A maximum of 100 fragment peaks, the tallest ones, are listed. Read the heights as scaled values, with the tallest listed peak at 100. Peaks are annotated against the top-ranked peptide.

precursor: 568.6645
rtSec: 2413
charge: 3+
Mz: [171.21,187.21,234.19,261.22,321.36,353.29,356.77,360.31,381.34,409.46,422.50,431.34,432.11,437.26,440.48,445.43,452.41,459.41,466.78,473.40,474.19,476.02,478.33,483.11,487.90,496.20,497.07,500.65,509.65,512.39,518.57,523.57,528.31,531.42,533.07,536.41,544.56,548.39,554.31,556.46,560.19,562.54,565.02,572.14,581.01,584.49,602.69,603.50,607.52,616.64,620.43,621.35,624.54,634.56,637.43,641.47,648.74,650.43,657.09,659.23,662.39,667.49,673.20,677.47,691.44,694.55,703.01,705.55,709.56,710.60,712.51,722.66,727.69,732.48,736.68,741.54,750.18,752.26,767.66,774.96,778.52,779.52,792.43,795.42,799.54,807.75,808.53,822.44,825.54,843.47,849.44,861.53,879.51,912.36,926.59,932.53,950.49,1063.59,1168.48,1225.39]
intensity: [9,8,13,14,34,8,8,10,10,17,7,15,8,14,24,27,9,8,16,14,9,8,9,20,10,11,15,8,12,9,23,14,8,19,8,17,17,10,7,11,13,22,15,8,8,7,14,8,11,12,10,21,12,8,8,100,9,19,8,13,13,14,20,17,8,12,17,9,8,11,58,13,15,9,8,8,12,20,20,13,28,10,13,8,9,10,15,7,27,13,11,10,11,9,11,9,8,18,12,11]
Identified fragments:
- 171.21: b2
- 261.22: y2
- 321.36: y6^2+
- 360.31: y3
- 437.26: b4
- 440.48: b8^2+
- 473.40: y4
- 497.07: b9^2+
- 536.41: b5
- 544.56: y5
- 572.14: b11-H2O^2+
- 581.01: b11^2+
- 616.64: b12^2+
- 634.56: y12^2+
- 641.47: y6
- 650.43: b6
- 673.20: b13^2+
- 703.01: y13^2+
- 712.51: y7
- 722.66: b14^2+
- 767.66: y14^2+
- 778.52: b7
- 825.54: y8
- 861.53: b8-H2O
- 879.51: b8
- 926.59: y9
- 1063.59: b10
Call: AVEHVNKTIAPALVNK (99%)
Modified residues: none
Formula: C76H130N22O22
Share of listed intensity explained: 40%
Cleavages seen: 13 of 15
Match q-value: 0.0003
From protein: phosphopyruvate hydratase (LOC110073260, A0A6J0SSP7)
Measured neutral mass: 1702.972 Da

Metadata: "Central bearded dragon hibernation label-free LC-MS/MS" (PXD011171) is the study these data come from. Species sampled: Pogona vitticeps. Enzymatic digestion was performed using trypsin. The instrument was Orbitrap Fusion Lumos. Low-resolution MS/MS; allow 0.5 m/z on fragment masses.